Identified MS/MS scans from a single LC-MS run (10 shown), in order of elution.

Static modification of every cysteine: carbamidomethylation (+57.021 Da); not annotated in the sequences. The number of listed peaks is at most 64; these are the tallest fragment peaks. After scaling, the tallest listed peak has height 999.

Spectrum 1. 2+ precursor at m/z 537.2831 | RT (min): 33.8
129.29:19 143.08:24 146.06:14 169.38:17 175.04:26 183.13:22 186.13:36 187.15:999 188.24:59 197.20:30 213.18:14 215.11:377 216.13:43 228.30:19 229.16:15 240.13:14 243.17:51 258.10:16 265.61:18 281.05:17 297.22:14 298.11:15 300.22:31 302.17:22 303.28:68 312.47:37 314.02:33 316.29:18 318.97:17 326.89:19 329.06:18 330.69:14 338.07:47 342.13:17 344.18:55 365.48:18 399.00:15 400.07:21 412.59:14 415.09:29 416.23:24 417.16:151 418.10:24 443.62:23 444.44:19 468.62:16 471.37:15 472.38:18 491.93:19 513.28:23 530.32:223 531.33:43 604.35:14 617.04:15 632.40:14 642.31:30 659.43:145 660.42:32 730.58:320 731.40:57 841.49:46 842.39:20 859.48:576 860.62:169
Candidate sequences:
1. TLEAELNQR, confident
Modifications: none | Theoretical neutral mass: 1072.5513 Da | Mass error: +0.3 ppm | Matched intensity: 78% | Cleavages seen: 7 of 8 | Observed mass: 1072.552 Da
Identified fragments:
mz,ion
175.04,y_1
303.28,y_2
417.16,y_3
530.32,y_4
659.43,y_5
730.58,y_6
859.48,y_7
215.11,b_2
344.18,b_3
415.09,b_4
513.28,y_4-NH3
642.31,y_5-NH3
841.49,y_7-H2O
197.20,b_2-H2O
187.15,a_2
418.10,y_3 isotope
531.33,y_4 isotope
660.42,y_5 isotope
731.40,y_6 isotope
860.62,y_7 isotope

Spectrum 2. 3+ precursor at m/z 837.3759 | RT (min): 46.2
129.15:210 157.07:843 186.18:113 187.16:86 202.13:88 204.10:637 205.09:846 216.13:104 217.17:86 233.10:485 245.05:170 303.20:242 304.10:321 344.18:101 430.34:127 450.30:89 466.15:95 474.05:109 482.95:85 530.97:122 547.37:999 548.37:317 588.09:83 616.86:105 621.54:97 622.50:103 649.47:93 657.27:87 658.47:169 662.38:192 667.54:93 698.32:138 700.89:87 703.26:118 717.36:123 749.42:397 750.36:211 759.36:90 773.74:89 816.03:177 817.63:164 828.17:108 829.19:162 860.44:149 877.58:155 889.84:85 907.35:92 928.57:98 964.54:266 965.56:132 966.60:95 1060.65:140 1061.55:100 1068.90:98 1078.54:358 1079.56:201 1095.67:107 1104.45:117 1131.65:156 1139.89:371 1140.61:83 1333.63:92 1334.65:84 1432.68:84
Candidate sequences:
1. TMAAGEHPYGCTGVNSQSDPFVGK, confident
Modifications: only the fixed ones | Theoretical neutral mass: 2509.1002 Da | Mass error: +2.3 ppm | Matched intensity: 66% | Cleavages seen: 14 of 23 | Observed mass: 2509.106 Da
Identified fragments:
mz,ion
204.10,y_2
303.20,y_3
450.30,y_4
547.37,y_5
662.38,y_6
749.42,y_7
877.58,y_8
964.54,y_9
482.95,y_9^2
1078.54,y_10
907.35,y_17^2
1068.90,y_20^2
1139.89,y_22^2
233.10,b_2
304.10,b_3
698.32,b_7
1333.63,b_13
667.54,b_13^2
1432.68,b_14
773.74,b_15^2
817.63,b_16^2
129.15,y_1-H2O
186.18,y_2-H2O
860.44,y_8-NH3
658.47,b_13-H2O^2
205.09,a_2
1095.67,b_21-H2O^2 or y_21-NH3^2
1104.45,b_21^2 or y_21^2
548.37,y_5 isotope
750.36,y_7 isotope
965.56,y_9 isotope
1079.56,y_10 isotope
1334.65,b_13 isotope

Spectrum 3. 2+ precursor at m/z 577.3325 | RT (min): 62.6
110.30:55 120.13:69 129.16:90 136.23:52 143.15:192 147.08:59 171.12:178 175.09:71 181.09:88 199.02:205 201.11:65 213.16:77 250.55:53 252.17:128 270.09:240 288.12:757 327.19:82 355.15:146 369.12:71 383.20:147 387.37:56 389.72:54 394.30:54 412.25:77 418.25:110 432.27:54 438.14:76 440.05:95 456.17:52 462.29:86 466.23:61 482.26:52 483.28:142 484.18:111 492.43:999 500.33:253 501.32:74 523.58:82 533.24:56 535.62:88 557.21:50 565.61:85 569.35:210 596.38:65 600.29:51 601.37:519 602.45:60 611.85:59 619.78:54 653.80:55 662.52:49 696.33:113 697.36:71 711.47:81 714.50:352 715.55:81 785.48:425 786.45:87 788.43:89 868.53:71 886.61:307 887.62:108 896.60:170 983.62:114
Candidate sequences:
1. GLPTALTPDLR, confident
Modifications: none | Theoretical neutral mass: 1152.6503 Da | Mass error: +0.2 ppm | Matched intensity: 57% | Cleavages seen: 8 of 10 | Observed mass: 1152.650 Da
Identified fragments:
mz,ion
175.09,y_1
288.12,y_2
500.33,y_4
601.37,y_5
714.50,y_6
785.48,y_7
886.61,y_8
983.62,y_9
492.43,y_9^2
171.12,b_2
369.12,b_4
482.26,y_4-H2O
868.53,y_8-H2O
143.15,a_2
412.25,a_5
483.28,y_4-NH3 or y_9-H2O^2
501.32,y_4 isotope
602.45,y_5 isotope
715.55,y_6 isotope
786.45,y_7 isotope
887.62,y_8 isotope

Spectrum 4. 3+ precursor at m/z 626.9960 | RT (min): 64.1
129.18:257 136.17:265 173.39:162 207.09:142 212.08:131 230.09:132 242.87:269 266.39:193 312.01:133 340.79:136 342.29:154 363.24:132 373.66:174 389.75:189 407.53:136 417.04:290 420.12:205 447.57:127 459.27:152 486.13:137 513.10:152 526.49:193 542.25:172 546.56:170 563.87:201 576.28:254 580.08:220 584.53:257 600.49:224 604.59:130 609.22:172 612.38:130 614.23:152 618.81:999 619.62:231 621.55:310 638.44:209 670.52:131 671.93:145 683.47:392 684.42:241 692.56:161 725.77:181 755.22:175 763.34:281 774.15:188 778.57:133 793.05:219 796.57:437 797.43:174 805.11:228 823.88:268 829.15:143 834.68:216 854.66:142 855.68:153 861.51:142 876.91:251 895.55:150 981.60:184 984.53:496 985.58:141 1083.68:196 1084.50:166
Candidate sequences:
1. KPDGDVLAMGVIEEIHR, confident
Modifications: none | Theoretical neutral mass: 1877.9669 Da | Mass error: -0.4 ppm | Matched intensity: 18% | Cleavages seen: 3 of 16 | Observed mass: 1877.966 Da
Identified fragments:
mz,ion
683.47,y_5
342.29,y_5^2
895.55,y_7
612.38,b_6
984.53,b_10
542.25,y_9^2 or b_11^2
778.57,y_6-H2O or b_8-H2O
796.57,y_6 or b_8
1083.68,y_9 or b_11
985.58,b_10 isotope

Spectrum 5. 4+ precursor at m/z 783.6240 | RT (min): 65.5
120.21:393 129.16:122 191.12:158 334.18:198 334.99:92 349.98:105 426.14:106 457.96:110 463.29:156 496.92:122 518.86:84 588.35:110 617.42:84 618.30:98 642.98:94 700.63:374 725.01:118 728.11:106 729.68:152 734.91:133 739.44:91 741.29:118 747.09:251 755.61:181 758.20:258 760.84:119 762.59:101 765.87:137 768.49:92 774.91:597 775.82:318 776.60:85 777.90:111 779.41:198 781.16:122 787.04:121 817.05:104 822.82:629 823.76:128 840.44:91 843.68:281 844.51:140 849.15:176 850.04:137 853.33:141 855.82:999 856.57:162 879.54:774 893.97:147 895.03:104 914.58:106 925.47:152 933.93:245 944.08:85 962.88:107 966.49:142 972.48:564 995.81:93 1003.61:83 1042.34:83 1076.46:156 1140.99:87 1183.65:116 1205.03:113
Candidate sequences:
1. FADYAVGEKIDHVDGMTVEEAEHQIATR, confident
Modifications: none | Theoretical neutral mass: 3130.4666 Da | Mass error: +0.1 ppm | Matched intensity: 38% | Cleavages seen: 11 of 27 | Observed mass: 3130.467 Da
Identified fragments:
mz,ion
588.35,y_5
463.29,y_8^2
1183.65,y_10
1205.03,y_21^2
822.82,y_22^3
855.82,y_23^3
879.54,y_24^3
995.81,y_27^3
334.18,b_3
853.33,b_8
781.16,b_14^2
191.12,a_2
925.47,y_8 or b_17^2
1076.46,b_10-H2O or y_19^2
779.41,precursor-H2O^4
120.21,immonium F

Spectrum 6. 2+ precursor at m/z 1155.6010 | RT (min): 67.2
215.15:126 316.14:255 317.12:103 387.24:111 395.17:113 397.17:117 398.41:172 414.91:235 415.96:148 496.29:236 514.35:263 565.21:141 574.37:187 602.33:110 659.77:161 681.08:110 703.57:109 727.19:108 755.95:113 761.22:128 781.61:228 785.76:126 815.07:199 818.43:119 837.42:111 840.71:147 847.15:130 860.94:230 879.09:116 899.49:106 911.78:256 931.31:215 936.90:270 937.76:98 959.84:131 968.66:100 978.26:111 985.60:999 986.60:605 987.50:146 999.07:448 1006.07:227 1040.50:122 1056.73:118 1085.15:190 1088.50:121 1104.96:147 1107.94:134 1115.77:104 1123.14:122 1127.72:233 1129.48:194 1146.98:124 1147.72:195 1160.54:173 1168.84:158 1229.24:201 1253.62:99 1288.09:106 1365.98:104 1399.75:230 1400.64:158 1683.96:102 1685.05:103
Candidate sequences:
1. TVDVVLGNLEDAVPADQKEAAR, probable
Modifications: none | Theoretical neutral mass: 2309.1863 Da | Mass error: +0.5 ppm | Matched intensity: 31% | Cleavages seen: 7 of 21 | Observed mass: 2309.187 Da
Identified fragments:
mz,ion
574.37,y_5
985.60,y_9
1399.75,y_13
1683.96,y_16
316.14,b_3
514.35,b_5
1040.50,b_10
1253.62,y_12-NH3
397.17,b_4-H2O
496.29,b_5-H2O
387.24,a_4
986.60,y_9 isotope
1400.64,y_13 isotope
1685.05,y_16 isotope

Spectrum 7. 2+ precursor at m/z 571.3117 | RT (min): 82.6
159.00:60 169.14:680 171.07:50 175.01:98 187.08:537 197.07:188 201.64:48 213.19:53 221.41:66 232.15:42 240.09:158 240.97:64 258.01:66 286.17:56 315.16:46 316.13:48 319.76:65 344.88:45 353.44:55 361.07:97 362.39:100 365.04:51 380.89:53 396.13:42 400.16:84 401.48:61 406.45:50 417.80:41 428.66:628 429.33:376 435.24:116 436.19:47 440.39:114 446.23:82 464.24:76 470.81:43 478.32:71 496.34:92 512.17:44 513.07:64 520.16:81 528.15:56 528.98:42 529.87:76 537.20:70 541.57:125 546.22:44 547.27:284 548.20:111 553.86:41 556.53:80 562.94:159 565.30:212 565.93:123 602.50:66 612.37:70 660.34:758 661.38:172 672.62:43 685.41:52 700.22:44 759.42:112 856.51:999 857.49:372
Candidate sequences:
1. EGVPVLWWR, confident
Modifications: none | Theoretical neutral mass: 1140.6080 Da | Mass error: +0.7 ppm | Matched intensity: 56% | Cleavages seen: 7 of 8 | Observed mass: 1140.609 Da
Identified fragments:
mz,ion
175.01,y_1
361.07,y_2
547.27,y_3
660.34,y_4
759.42,y_5
856.51,y_6
428.66,y_6^2
478.32,y_7^2
187.08,b_2
286.17,b_3
169.14,b_2-H2O
464.24,b_5-H2O
548.20,y_3 isotope
661.38,y_4 isotope
857.49,y_6 isotope

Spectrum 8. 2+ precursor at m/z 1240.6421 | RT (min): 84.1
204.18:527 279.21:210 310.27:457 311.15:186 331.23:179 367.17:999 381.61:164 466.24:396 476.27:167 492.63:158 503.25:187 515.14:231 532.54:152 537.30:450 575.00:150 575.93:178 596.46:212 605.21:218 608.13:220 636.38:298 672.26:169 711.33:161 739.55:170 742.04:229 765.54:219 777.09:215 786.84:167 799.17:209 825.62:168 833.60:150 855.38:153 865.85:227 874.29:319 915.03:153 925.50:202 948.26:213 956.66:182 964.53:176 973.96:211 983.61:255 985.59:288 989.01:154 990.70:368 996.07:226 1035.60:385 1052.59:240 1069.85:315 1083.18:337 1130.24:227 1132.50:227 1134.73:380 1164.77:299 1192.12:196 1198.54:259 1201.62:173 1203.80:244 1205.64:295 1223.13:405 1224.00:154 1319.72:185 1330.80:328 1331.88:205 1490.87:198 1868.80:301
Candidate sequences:
1. ITLIATGGEM(+15.99)FPDQPGTVVAVYGK, probable
Modifications: oxidation on M10 | Theoretical neutral mass: 2479.2669 Da | Mass error: +1.1 ppm | Matched intensity: 32% | Cleavages seen: 8 of 23 | Observed mass: 2479.270 Da
Identified fragments:
mz,ion
204.18,y_2
367.17,y_3
466.24,y_4
537.30,y_5
636.38,y_6
990.70,y_10
1330.80,y_13
739.55,y_14^2
1490.87,b_14
925.50,y_18-H2O^2
310.27,b_3-H2O
985.59,b_10-H2O
1132.50,b_11-H2O
1331.88,y_13 isotope

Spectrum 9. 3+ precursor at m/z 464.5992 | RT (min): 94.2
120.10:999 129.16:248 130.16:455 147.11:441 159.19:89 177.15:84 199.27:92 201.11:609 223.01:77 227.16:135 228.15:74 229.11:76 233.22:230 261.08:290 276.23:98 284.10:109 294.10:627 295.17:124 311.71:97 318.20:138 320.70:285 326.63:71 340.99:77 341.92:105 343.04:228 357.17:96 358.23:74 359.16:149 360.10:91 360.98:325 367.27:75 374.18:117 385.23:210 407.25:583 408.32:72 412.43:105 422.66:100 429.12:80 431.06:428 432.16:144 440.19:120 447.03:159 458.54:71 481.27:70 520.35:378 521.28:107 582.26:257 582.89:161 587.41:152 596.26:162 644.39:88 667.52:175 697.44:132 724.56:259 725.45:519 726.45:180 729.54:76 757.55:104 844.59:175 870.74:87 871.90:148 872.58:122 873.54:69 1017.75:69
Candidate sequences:
1. DLRPWGFILFK, confident
Modifications: none | Theoretical neutral mass: 1390.7761 Da | Mass error: -0.3 ppm | Matched intensity: 48% | Cleavages seen: 8 of 10 | Observed mass: 1390.776 Da
Identified fragments:
mz,ion
147.11,y_1
294.10,y_2
407.25,y_3
520.35,y_4
667.52,y_5
724.56,y_6
582.26,y_9^2
229.11,b_2
385.23,b_3
725.45,b_6
872.58,b_7
367.27,b_3-H2O
201.11,a_2
357.17,a_3
120.10,immonium F
159.19,immonium W
408.32,y_3 isotope
521.28,y_4 isotope
726.45,b_6 isotope
873.54,b_7 isotope

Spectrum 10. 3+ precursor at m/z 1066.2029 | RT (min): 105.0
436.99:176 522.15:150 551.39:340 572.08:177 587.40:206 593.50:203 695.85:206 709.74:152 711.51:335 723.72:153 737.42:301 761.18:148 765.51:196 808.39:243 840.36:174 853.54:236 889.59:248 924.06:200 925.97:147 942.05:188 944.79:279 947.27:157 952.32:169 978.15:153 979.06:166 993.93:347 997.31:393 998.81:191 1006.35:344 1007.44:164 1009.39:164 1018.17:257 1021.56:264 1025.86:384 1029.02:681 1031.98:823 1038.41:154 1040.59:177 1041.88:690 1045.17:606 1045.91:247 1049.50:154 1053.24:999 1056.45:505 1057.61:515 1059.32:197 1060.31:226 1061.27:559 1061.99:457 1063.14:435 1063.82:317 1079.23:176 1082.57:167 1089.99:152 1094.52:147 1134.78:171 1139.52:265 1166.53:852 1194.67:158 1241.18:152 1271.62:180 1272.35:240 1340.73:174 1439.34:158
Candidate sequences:
1. NAALDLIAAADPEAGTALAQAQIAQATNMTDR, probable
Modifications: none | Theoretical neutral mass: 3195.5830 Da | Mass error: +1.2 ppm | Matched intensity: 13% | Cleavages seen: 6 of 31 | Observed mass: 3195.587 Da
Identified fragments:
mz,ion
522.15,y_4
737.42,y_6
808.39,y_7
711.51,b_7
853.54,b_9
840.36,b_18^2
765.51,b_8-NH3
1021.56,b_11-H2O
1272.35,b_27-H2O^2
1060.31,precursor-H2O^3

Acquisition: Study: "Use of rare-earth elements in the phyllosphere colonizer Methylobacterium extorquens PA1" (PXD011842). Organism(s): Methylorubrum extorquens PA1. The study examines how rare-earth elements such as La3+ regulate methanol dehydrogenases and other proteins in the phyllosphere bacterium Methylobacterium extorquens PA1. Proteomes of bacteria recovered from Arabidopsis thaliana leaves (in planta) were compared with those of bacteria grown on plates, and La3+-regulated proteins were identified in defined media. Cells lysed in 8 M urea by sonication, reduced with TCEP, alkylated with iodoacetamide, trypsin-digested, C18-desalted; nanoLC on a 50 cm EASY-Spray C18 column, Orbitrap Fusion DDA top-speed with HCD and ion-trap MS2. Sample conditions: strain: PA1; material: bacterial cells; setting: in planta (Arabidopsis thaliana phyllosphere). Protease for the digest: trypsin. The measurements used Orbitrap Fusion as the mass spectrometer and HCD for fragmentation. Low-resolution MS/MS; allow 0.5 m/z on fragment masses.